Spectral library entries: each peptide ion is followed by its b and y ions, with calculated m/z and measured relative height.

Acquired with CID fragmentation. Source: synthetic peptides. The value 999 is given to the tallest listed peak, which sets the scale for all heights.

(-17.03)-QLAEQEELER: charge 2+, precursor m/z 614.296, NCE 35
175.119 80 y1
225.123 50 b2
296.160 160 b3
304.162 440 y2
338.169 50 y5++
402.198 90 y6++
417.246 519 y3
425.203 480 b4
466.720 260 y7++
502.238 609 y8++
546.288 470 y4
553.262 340 b5
558.780 80 y9++
675.331 919 y5
682.304 440 b6
803.389 999 y6
811.347 390 b7
924.431 350 b8
932.432 110 y7
1003.469 10 y8
1053.474 330 b9

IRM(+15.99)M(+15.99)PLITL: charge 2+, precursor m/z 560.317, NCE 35
233.150 470 y2
270.192 10 b2
346.234 80 y3
387.704 110 b6++
417.228 10 b3
444.246 440 b7++
494.770 919 b8++
503.775 140 y8++
774.400 230 b6
850.441 20 y7
887.484 999 b7
988.532 30 b8

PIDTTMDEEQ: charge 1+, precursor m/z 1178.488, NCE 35
427.219 60 b4
520.189 20 y4
528.266 50 b5
651.229 40 y5
659.307 120 b6
752.277 60 y6
774.334 470 b7
853.324 60 y7
903.376 330 b8
968.351 70 y8
1032.419 999 b9
1081.435 20 y9

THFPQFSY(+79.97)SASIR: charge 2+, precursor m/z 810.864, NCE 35
239.114 60 b2
375.235 30 y3
386.182 420 b3
446.272 10 y4
533.304 10 y5
544.716 20 b8++
611.294 50 b5
618.276 50 y10++
691.811 400 y11++
723.808 10 b12++
758.362 60 b6
760.340 70 y12++
776.334 50 y6
845.394 20 b7
863.366 70 y7
1010.434 90 y8
1088.424 20 b8
1138.493 10 y9
1235.546 999 y10
1246.493 20 b10
1382.614 260 y11
1446.609 10 b12

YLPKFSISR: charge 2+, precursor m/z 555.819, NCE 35
277.155 40 b2
369.219 30 y6++
375.235 20 y3
417.745 999 y7++
462.267 70 y4
474.287 30 y8++
609.336 260 y5
649.371 10 b5
737.430 40 y6
834.483 330 y7

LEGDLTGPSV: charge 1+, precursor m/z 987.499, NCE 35
300.155 30 b3
302.171 220 y3
359.193 240 y4
415.182 130 b4
460.240 859 y5
528.266 90 b5
573.324 480 y6
629.314 649 b6
686.336 999 b7
688.351 60 y7
745.373 430 y8
783.388 90 b8
870.420 529 b9
874.415 70 y9

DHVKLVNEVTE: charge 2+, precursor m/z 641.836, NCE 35
249.108 320 y2
253.093 150 b2
348.177 50 y3
352.162 190 b3
403.730 20 b7++
468.251 80 b8++
477.219 60 y4
480.257 50 b4
517.785 470 b9++
568.309 999 b10++
584.322 140 y10++
591.262 180 y5
593.341 90 b5
690.330 80 y6
692.409 380 b6
803.415 80 y7
806.452 120 b7
931.509 200 y8
935.495 190 b8
1030.578 180 y9
1034.563 819 b9
1135.611 50 b10

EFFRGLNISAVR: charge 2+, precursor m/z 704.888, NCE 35
274.187 16 y2
345.224 47 y3
386.737 31 y7++
415.248 31 y8++
432.257 109 y4
493.299 47 y9++
545.341 78 y5
566.833 47 y10++
580.288 140 b4
637.309 16 b5
640.367 999 y11++
659.383 156 y6
750.393 31 b6
772.468 78 y7
829.489 500 y8
864.436 62 b7
977.520 78 b8
1064.552 62 b9
1135.589 156 b10
1234.658 265 b11

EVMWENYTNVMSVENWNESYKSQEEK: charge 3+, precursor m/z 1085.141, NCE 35
456.227 10 y7++
499.743 50 y8++
546.238 40 b4
564.264 20 y9++
620.289 30 y5
621.286 40 y10++
675.281 50 b5
714.326 50 y11++
748.384 30 y6
771.347 130 y12++
789.324 30 b6
835.868 230 y13++
885.402 130 y14++
911.447 30 y7
928.919 360 y15++
952.387 50 b7
994.439 500 y16++
998.479 50 y8
1043.973 200 y17++
1053.435 190 b8
1100.994 220 y18++
1127.521 10 y9
1151.518 759 y19++
1167.478 20 b9
1233.050 380 y20++
1241.564 20 y10
1266.546 60 b10
1290.071 989 y21++
1354.593 999 y22++
1397.586 30 b11
1447.632 629 y23++
1484.618 20 b12
1513.153 220 y24++
1541.687 20 y12
1583.687 20 b13

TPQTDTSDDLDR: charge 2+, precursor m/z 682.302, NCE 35
290.146 138 y2
327.166 69 b3
403.230 172 y3
411.185 69 y7++
428.214 69 b4
518.257 172 y4
519.223 69 y9++
543.241 207 b5
583.252 172 y10++
631.778 999 y11++
633.284 241 y5
644.289 34 b6
720.316 241 y6
821.364 379 y7
846.348 69 b8
936.391 344 y8
961.375 103 b9
1037.438 551 y9
1165.497 138 y10
1189.485 69 b11

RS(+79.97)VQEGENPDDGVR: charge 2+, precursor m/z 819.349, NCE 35
274.187 20 y2
324.107 50 b2
331.209 999 y3
386.683 10 y7++
446.236 589 y4
551.234 100 b4
561.263 20 y5
608.265 10 y11++
658.315 280 y6
680.276 200 b5
732.294 30 b13++
737.298 30 b6
772.358 599 y7
866.340 190 b7
901.401 30 y8
958.422 310 y9
980.383 200 b8
1077.436 10 b9
1087.465 100 y10
1192.463 270 b10
1215.524 40 y11
1307.490 410 b11
1314.592 80 y12
1364.511 20 b12
1463.580 50 b13
1481.590 20 y13

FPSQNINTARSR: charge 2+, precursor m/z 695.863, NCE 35
245.128 30 b2
262.151 40 y2
332.160 10 b3
409.236 10 y7++
418.252 10 y3
460.219 30 b4
466.257 20 y8++
489.289 30 y4
530.286 100 y9++
565.291 140 b10++
573.802 190 y10++
574.262 140 b5
590.337 50 y5
608.807 40 b11++
622.329 200 y11++
687.346 999 b6
704.380 20 y6
801.389 30 b7
817.464 40 y7
931.507 30 y8
973.474 10 b9
1059.565 20 y9
1129.575 140 b10
1146.597 20 y10
1216.607 70 b11
1243.650 40 y11

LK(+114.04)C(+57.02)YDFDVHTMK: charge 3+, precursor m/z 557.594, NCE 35
258.634 30 y4++
278.153 50 y2
308.168 310 y5++
340.165 30 b4++
356.229 170 b2
365.681 110 y6++
379.201 200 y3
397.679 100 b5++
439.215 999 y7++
471.213 110 b6++
496.729 100 y8++
516.260 490 y4
528.726 240 b7++
578.261 100 y9++
615.328 370 y5
646.790 120 b9++
658.276 789 y10++
679.323 80 b4
697.314 290 b10++
730.355 450 y6
762.834 140 b11++
779.345 380 y11++
794.350 539 b5
877.424 170 y7
941.419 50 b6
992.451 70 y8
1056.446 160 b7
1155.514 40 y9